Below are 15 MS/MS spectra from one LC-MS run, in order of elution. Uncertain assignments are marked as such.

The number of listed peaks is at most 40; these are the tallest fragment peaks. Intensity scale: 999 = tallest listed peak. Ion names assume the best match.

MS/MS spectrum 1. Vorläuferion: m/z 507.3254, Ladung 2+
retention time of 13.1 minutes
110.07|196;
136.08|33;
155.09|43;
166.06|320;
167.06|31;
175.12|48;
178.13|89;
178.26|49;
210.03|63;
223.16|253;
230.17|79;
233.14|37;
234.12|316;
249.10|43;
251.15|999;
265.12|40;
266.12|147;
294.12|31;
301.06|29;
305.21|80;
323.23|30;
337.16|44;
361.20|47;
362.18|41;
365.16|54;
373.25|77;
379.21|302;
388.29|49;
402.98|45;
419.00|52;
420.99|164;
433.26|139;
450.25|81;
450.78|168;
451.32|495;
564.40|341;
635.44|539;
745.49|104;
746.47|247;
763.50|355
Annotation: 451.32 [y1+ +K[+304.2071]]; 564.40 [y2+ +L]; 337.16 [b4+]; 450.25 [b5+ +L]; 110.07 [imm H]; 305.21 [cleaved tag]
Top hit: AAGHLLK[+304.2071]
Confidence in the match: fairly confident
Backbone bonds with an ion: 3 of 6
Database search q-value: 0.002
Species: Mus musculus

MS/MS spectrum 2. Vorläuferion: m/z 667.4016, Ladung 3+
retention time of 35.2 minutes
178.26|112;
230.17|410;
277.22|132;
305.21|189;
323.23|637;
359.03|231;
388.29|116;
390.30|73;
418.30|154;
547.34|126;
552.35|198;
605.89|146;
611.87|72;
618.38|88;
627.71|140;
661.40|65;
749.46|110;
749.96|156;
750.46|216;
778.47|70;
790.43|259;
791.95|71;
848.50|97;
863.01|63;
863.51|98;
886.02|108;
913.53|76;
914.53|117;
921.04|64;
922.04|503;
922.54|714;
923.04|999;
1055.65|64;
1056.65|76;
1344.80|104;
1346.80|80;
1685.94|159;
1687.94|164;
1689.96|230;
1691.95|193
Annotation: 778.47 [y4+]; 605.89 [y5++ +K[+304.2071]]; 791.95 [y9++]; 418.30 [b1+ +[+304.2071]-L]; 547.34 [b2+ +E]; 618.38 [b3+ +A]; 790.43 [b5+ +GD]; 611.87 [b6++ +K[+304.2071]]; 390.30 [a1+]; 661.40 [precursor-H2O+++]; 305.21 [cleaved tag]
Top hit: [+304.2071]-LEAGDK[+304.2071]K[+304.2071]PET
Confidence in the match: fairly confident
Backbone bonds with an ion: 5 of 9
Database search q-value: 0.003
Species: Mus musculus

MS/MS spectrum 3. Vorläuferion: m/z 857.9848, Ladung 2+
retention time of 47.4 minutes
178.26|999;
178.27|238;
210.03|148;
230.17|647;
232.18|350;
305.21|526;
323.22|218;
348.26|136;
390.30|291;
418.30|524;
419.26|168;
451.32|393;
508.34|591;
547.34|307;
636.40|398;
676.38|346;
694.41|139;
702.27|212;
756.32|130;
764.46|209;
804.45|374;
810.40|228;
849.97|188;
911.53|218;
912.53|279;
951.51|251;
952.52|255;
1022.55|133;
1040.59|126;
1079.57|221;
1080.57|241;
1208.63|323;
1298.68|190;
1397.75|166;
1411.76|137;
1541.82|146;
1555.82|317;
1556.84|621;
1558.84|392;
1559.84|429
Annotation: 451.32 [y1+ +K[+304.2071]]; 508.34 [y2+ +G]; 636.40 [y3+ +Q]; 764.46 [y4+ +Q]; 911.53 [y5+ +F]; 418.30 [b1+ +[+304.2071]-L]; 547.34 [b2+ +E]; 676.38 [b3+ +E]; 804.45 [b4+ +Q]; 951.51 [b5+ +F]; 1079.57 [b6+ +Q]; 390.30 [a1+]; 305.21 [cleaved tag]; 952.52 [b5+ isotope]; 1080.57 [b6+ isotope]
Top hit: [+304.2071]-LEEQFQQGK[+304.2071]
Confidence in the match: confident
Backbone bonds with an ion: 8 of 8
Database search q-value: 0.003
Species: Mus musculus

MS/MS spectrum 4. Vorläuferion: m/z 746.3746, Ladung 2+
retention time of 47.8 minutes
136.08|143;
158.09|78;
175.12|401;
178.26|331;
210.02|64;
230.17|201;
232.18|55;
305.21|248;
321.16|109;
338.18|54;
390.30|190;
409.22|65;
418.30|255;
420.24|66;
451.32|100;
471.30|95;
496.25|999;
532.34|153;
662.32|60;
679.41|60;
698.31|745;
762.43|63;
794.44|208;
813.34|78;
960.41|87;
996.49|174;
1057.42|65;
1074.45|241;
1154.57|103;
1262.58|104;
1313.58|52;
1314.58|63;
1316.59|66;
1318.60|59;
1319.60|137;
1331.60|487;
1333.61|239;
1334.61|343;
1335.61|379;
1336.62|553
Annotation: 175.12 [y1+ +R]; 338.18 [y2+ +Y]; 409.22 [y3+ +A]; 496.25 [y4+ +S]; 698.31 [y6+ +SN[+0.9840]]; 813.34 [y7+ +D]; 960.41 [y8+ +F]; 1074.45 [y9+ +N]; 418.30 [b1+ +[+304.2071]-I]; 532.34 [b2+ +N]; 679.41 [b3+ +F]; 794.44 [b4+ +D]; 996.49 [b6+ +SN[+0.9840]]; 1154.57 [b8+ +SA]; 158.09 [y1-NH3+]; 321.16 [y2-NH3+]; 1057.42 [y9-NH3+]; 390.30 [a1+]; 136.08 [imm Y]; 305.21 [cleaved tag]
Top hit: [+304.2071]-INFDSN[+0.9840]SAYR
Confidence in the match: confident
Backbone bonds with an ion: 8 of 9
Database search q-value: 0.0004
Species: Mus musculus

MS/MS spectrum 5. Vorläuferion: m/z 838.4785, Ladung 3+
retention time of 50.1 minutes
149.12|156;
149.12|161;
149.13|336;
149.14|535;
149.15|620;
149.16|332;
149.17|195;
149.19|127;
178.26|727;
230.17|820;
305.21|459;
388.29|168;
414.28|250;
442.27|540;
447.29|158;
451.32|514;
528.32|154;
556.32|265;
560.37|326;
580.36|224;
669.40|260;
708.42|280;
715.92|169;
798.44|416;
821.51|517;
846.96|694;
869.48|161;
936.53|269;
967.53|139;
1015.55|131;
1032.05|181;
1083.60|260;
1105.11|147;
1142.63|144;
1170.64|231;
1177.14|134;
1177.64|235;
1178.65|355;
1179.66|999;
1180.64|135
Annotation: 451.32 [y1+ +K[+304.2071]]; 580.36 [y2+ +E]; 708.42 [y3+ +Q]; 821.51 [y4+ +L]; 936.53 [y5+ +D]; 1083.60 [y6+ +F]; 442.27 [b1+ +[+304.2071]-H]; 556.32 [b2+ +N]; 669.40 [b3+ +L]; 798.44 [b4+ +E]; 869.48 [b5+ +A]; 715.92 [b7++ +EK[+304.2071]]; 846.96 [b9++ +FD]; 967.53 [b11++ +LQ]; 1032.05 [b12++ +E]; 414.28 [a1+]; 528.32 [a2+]; 305.21 [cleaved tag]
Top hit: [+304.2071]-HNLEAEK[+304.2071]FDLQEK[+304.2071]
Confidence in the match: confident
Backbone bonds with an ion: 11 of 12
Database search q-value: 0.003
Species: Mus musculus

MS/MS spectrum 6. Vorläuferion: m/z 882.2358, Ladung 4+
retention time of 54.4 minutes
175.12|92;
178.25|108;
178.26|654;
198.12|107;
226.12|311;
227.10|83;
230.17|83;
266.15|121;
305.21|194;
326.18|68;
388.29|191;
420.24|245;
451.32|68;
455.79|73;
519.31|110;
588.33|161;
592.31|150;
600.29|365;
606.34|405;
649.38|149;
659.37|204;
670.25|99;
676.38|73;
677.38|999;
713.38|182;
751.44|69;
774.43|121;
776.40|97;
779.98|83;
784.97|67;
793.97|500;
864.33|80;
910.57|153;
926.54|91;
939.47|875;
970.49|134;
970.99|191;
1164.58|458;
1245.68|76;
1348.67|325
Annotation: 175.12 [y1+ +R]; 600.29 [y5+]; 713.38 [y6+ +I]; 939.47 [y8+ +PQ[+0.9840]]; 1164.58 [y10+ +PQ]; 1348.67 [y12+ +PS]; 970.49 [y18++]; 420.24 [b1+ +[+304.2071]-D]; 519.31 [b2+ +V]; 606.34 [b3+ +S]; 677.38 [b4+ +A]; 774.43 [b5+ +P]; 793.97 [b10++]; 926.54 [b13++ +PPA]; 326.18 [y3-NH3+]; 588.33 [b3-H2O+]; 659.37 [b4-H2O+]; 784.97 [b10-H2O++]; 649.38 [a4+]; 198.12 [internal QP-CO]; 226.12 [internal QP]; 227.10 [internal PQ[+0.9840]]; 266.15 [internal APP]; 592.31 [internal PPAPTQ]; 910.57 [internal PPPVSK[+304.2071]]; 305.21 [cleaved tag]; 970.99 [y18++ isotope]
Top hit: [+304.2071]-DVSAPPPVSK[+304.2071]PPAPTQPSPQPQ[+0.9840]IPC[+57.0215]PAR
Confidence in the match: fairly confident
Backbone bonds with an ion: 13 of 27
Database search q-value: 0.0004
Species: Mus musculus

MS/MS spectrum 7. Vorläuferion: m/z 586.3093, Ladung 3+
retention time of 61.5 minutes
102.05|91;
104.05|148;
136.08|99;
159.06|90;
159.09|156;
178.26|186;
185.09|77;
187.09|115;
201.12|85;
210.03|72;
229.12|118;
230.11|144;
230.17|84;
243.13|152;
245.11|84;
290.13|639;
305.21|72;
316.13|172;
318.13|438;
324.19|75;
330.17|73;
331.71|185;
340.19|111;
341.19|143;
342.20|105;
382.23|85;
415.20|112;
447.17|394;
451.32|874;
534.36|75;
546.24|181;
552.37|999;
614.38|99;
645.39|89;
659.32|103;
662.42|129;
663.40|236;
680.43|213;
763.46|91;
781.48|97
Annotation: 451.32 [y1+ +K[+304.2071]]; 552.37 [y2+ +T]; 680.43 [y3+ +Q]; 781.48 [y4+ +T]; 318.13 [b2+ +MW]; 447.17 [b3+ +E]; 546.24 [b4+ +V]; 659.32 [b5+ +L]; 534.36 [y2-H2O+]; 662.42 [y3-H2O+]; 663.40 [y3-NH3+]; 331.71 [y3-H2O++]; 763.46 [y4-H2O+]; 382.23 [y4-H2O++]; 290.13 [a2+]; 201.12 [internal EV-CO]; 229.12 [internal EV]; 230.11 [internal TQ]; 243.13 [internal LE]; 316.13 [internal WE]; 324.19 [internal EVL-H2O]; 330.17 [internal LES]; 342.20 [internal EVL]; 415.20 [internal WEV]; 102.05 [imm E]; 104.05 [imm M]; 159.09 [imm W]; 305.21 [cleaved tag]
Top hit: MWEVLESTTQTK[+304.2071]
Confidence in the match: confident
Backbone bonds with an ion: 8 of 11
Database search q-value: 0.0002
Species: Mus musculus

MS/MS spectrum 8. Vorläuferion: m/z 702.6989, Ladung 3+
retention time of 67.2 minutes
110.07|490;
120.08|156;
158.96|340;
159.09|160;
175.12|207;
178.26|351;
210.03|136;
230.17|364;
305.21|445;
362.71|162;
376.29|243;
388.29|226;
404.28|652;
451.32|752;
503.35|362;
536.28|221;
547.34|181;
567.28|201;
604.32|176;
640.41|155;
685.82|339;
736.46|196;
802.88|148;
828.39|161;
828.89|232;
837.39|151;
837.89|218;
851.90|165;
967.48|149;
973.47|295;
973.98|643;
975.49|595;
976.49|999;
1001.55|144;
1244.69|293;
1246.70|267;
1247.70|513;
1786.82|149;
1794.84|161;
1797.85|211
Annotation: 451.32 [y1+ +K[+304.2071]]; 736.46 [y4+ +LGD]; 567.28 [y7++ +MED[+21.9819]]; 851.90 [y12++]; 404.28 [b1+ +[+304.2071]-V]; 503.35 [b2+ +V]; 640.41 [b3+ +H]; 685.82 [b9++]; 828.39 [b12++ +LGD]; 376.29 [a1+]; 110.07 [imm H]; 120.08 [imm F]; 305.21 [cleaved tag]; 828.89 [b12++ isotope]
Top hit: [+304.2071]-VVHAFDMEDLGDK[+304.2071] + a sodium ion in place of a proton (+21.982 Da) (site open)
Confidence in the match: fairly confident
Species: Mus musculus

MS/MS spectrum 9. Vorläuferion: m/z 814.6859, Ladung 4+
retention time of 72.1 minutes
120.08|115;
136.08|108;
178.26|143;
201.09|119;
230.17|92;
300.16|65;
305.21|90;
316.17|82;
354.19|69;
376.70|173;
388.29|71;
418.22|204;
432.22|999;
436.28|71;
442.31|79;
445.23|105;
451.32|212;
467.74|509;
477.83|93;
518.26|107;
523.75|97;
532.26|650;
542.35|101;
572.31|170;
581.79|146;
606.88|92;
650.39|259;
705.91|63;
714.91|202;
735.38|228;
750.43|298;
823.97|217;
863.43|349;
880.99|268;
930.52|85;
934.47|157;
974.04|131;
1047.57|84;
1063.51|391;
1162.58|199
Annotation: 451.32 [y1+ +K[+304.2071]]; 442.31 [y2++ +K[+304.2071]]; 477.83 [y3++ +A]; 542.35 [y4++ +E]; 606.88 [y5++ +E]; 650.39 [y6++ +S]; 714.91 [y7++ +E]; 750.43 [y8++ +A]; 823.97 [y9++ +F]; 880.99 [y10++ +N]; 930.52 [y11++ +V]; 974.04 [y12++ +S]; 1047.57 [y13++ +F]; 572.31 [b2+ +[+304.2071]-NH[+15.9949]]; 735.38 [b3+ +Y]; 863.43 [b4+ +Q]; 432.22 [b4++]; 934.47 [b5+ +A]; 467.74 [b5++]; 1063.51 [b6+ +E]; 532.26 [b6++]; 1162.58 [b7+ +V]; 581.79 [b7++]; 705.91 [y7-H2O++]; 523.75 [b6-NH3++]; 201.09 [internal AE]; 300.16 [internal AEV]; 120.08 [imm F]; 136.08 [imm Y]; 305.21 [cleaved tag]
Top hit: [+304.2071]-NH[+15.9949]YQAEVFSVNFAESEEAK[+304.2071]K[+304.2071]
Confidence in the match: leaning

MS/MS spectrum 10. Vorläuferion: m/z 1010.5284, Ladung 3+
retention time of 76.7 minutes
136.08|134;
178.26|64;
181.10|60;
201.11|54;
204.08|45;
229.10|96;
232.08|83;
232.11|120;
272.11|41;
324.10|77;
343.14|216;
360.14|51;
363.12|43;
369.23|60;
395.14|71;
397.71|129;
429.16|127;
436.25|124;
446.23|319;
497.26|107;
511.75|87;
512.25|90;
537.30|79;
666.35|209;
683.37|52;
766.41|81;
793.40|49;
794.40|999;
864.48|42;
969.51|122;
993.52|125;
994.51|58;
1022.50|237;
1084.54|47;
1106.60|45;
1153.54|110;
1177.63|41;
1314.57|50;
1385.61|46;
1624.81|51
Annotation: 369.23 [y3+ +PPR]; 969.51 [y9+]; 1084.54 [y10+ +N[+0.9840]]; 1624.81 [y16+]; 864.48 [b6+]; 993.52 [b7+ +E]; 1106.60 [b8+ +L]; 1177.63 [b9+ +A]
Top hit: [+304.2071]-VASSSQELAQVGPAAMLN[+0.9840]GQSLQSPPR with an M+1 precursor
Confidence in the match: fairly confident
Backbone bonds with an ion: 8 of 26
Species: Mus musculus

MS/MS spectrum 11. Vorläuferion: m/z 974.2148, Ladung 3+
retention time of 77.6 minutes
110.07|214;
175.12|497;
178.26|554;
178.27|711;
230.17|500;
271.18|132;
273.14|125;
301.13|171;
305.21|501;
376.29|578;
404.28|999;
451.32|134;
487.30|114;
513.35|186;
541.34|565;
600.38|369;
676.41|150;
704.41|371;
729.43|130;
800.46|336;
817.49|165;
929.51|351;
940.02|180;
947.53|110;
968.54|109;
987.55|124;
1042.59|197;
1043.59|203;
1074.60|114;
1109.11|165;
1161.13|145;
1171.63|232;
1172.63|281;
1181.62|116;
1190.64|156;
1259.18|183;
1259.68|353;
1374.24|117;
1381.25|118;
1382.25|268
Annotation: 175.12 [y1+ +R]; 487.30 [y4+ +QAL]; 600.38 [y5+ +I]; 729.43 [y6+ +E]; 800.46 [y7+ +A]; 929.51 [y8+ +E]; 1042.59 [y9+ +I]; 1171.63 [y10+ +E]; 987.55 [y14++]; 404.28 [b1+ +[+304.2071]-V]; 541.34 [b2+ +H]; 271.18 [b2++]; 704.41 [b3+ +Y]; 817.49 [b4+ +L]; 1074.60 [b6+ +EQ]; 1181.62 [y17-NH3++]; 376.29 [a1+]; 513.35 [a2+]; 676.41 [a3+]; 273.14 [internal HY-CO]; 301.13 [internal HY]; 110.07 [imm H]; 305.21 [cleaved tag]; 1043.59 [y9+ isotope]; 1172.63 [y10+ isotope]
Top hit: [+304.2071]-VHYLEQQNK[+304.2071]EIEAEIQALR with an M+1 precursor
Confidence in the match: tentative
Alternative assignments: [+304.2071]-VHYLEQQN[+0.9840]K[+304.2071]EIEAEIQALR (doubtful); [+304.2071]-VHYLEQQ[+0.9840]NK[+304.2071]EIEAEIQALR (doubtful)
Species: Mus musculus

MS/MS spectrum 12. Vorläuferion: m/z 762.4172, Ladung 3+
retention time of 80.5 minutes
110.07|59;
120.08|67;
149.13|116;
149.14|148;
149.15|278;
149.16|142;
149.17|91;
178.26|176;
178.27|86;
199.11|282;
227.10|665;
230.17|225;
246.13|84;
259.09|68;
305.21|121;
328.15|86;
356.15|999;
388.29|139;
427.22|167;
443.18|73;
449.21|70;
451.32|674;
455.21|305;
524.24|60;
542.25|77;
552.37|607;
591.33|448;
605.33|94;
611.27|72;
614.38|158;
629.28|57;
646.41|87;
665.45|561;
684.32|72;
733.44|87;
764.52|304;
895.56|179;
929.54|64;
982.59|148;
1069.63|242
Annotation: 451.32 [y1+ +K[+304.2071]]; 614.38 [y2+ +Y]; 929.54 [y5+ +SDI]; 646.41 [b3+ +[+304.2071]-DLI]; 733.44 [b4+ +S]; 605.33 [b8++]; 110.07 [imm H]; 120.08 [imm F]; 305.21 [cleaved tag]
Top hit: [+304.2071]-DLISHD[-18.0106]ELFSDIYK[+304.2071]
Confidence in the match: doubtful
Alternative assignments: [+304.2071]-DLISHDE[-18.0106]LFSDIYK[+304.2071] (doubtful)
The doubt is over which residue is modified.

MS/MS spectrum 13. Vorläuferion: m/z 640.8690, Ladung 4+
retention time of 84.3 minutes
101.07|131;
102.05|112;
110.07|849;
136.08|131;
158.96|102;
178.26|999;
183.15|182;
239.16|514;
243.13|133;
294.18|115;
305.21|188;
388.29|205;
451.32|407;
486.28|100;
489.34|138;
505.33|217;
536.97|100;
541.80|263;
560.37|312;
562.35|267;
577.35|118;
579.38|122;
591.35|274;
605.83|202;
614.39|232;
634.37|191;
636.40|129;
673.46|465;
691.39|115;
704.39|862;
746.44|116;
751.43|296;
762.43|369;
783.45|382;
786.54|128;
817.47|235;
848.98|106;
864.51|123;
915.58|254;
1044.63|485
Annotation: 451.32 [y1+ +K[+304.2071]]; 579.38 [y2+ +Q]; 636.40 [y3+ +G]; 751.43 [y4+ +N[+0.9840]]; 864.51 [y5+ +L]; 505.33 [b2+ +[+304.2071]-SI]; 634.37 [b3+ +E]; 762.43 [b4+ +Q]; 783.45 [b8++]; 848.98 [b9++ +M]; 562.35 [y2-NH3+]; 691.39 [internal EK[+304.2071]E]; 101.07 [imm Q]; 102.05 [imm E]; 305.21 [cleaved tag]
Top hit: [+304.2071]-SIEQLEK[+304.2071]EMLN[+0.9840]GQK[+304.2071]
Confidence in the match: fairly confident
Backbone bonds with an ion: 9 of 13
Species: Mus musculus

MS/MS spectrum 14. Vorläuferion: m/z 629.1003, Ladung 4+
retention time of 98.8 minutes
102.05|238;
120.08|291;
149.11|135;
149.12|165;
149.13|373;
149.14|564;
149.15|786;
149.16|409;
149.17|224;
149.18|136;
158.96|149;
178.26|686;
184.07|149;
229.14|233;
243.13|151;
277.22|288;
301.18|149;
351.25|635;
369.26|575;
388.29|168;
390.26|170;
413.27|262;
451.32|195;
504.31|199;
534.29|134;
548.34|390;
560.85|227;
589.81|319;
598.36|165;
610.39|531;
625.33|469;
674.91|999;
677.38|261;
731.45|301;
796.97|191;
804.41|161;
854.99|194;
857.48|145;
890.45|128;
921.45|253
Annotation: 390.26 [y4++]; 504.31 [y6++ +LD]; 560.85 [y7++ +L]; 610.39 [y8++ +V]; 674.91 [y9++ +E]; 731.45 [y10++ +L]; 796.97 [y11++ +M]; 548.34 [b2+ +DK[+304.2071]]; 677.38 [b3+ +E]; 921.45 [b5+ +ED]; 102.05 [imm E]
Top hit: DK[+304.2071]EEDMLEVLLDATK[+304.2071]R
Confidence in the match: confident
Backbone bonds with an ion: 9 of 15
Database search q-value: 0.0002
Species: Mus musculus

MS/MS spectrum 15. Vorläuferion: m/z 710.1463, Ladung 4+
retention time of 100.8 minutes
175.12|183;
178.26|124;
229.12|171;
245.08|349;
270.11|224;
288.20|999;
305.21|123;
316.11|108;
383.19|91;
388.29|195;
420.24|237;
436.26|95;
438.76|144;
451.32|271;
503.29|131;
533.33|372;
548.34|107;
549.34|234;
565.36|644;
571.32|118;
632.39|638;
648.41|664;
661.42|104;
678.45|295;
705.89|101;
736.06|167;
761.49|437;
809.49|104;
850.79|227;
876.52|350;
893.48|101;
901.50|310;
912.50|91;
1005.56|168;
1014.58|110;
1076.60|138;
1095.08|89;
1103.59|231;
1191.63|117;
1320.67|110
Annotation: 175.12 [y1+ +R]; 288.20 [y2+ +I]; 571.32 [y5+ +PAD]; 912.50 [y14++]; 1103.59 [y18++]; 736.06 [y18+++]; 420.24 [b1+ +[+304.2071]-D]; 533.33 [b2+ +I]; 632.39 [b3+ +V]; 901.50 [b6+ +PGD]; 1014.58 [b7+ +I]; 1095.08 [y18-NH3++]; 705.89 [precursor-NH3++++]; 270.11 [internal PGD]; 383.19 [internal PGDI]; 305.21 [cleaved tag]
Top hit: [+304.2071]-DIVPGDIVEIAVGDK[+304.2071]VPADIR and a calcium ion in place of two protons (+37.947 Da), position not fixed by the fragments
Confidence in the match: tentative

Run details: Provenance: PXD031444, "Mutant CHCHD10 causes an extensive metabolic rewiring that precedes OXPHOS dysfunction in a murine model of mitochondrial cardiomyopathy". The sample comes from Mus musculus. Sample conditions: material: heart. Proteolytic enzyme: trypsin. Fragmentation was carried out by HCD, with Orbitrap Fusion Lumos as the instrument.